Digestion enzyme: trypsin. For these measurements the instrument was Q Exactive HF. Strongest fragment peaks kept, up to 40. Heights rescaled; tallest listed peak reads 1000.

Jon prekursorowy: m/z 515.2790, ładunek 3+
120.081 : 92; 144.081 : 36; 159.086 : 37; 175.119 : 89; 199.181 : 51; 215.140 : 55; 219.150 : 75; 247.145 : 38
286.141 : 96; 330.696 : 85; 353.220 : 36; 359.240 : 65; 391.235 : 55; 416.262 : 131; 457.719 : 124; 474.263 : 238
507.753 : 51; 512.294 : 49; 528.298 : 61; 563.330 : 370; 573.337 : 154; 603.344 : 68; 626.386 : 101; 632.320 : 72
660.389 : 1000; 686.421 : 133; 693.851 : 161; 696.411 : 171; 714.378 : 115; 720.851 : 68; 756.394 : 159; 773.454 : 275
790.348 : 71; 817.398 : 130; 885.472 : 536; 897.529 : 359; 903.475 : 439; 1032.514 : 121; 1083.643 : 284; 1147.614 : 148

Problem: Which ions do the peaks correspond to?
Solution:
ion	m/z
y3	391.235
y4	528.298
y6	756.394
y7	903.475
y8	1032.514
b3	286.141
y7-H2O	885.472
y8-H2O^2+	507.753
imm(F)	120.081

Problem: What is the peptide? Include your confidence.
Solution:
#1 GDLILEFDIHFPK (0.99)